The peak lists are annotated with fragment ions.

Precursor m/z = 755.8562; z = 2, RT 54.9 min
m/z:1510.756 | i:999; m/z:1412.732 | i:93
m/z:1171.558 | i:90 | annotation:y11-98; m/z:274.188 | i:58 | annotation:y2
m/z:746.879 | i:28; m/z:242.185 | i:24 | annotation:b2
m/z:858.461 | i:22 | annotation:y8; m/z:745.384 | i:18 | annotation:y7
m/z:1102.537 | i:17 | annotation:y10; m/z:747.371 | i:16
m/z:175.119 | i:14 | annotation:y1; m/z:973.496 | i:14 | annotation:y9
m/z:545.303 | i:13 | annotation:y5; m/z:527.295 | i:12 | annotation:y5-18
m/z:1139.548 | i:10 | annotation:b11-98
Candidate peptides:
* LKS(ph)EDLAEGVDVR 90%
Mods: phosphorylation on S3; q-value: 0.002; Measured neutral mass: 1509.698 Da; Order not shown by the fragments: L1-K2, A7-E8, G9-D11

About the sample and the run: The sample derives from Carassius carassius. Conditions of this sample: material: brain; extract: phosphopeptides (TiO2 enrichment). The digesting enzyme was trypsin. Instrument used: Q Exactive.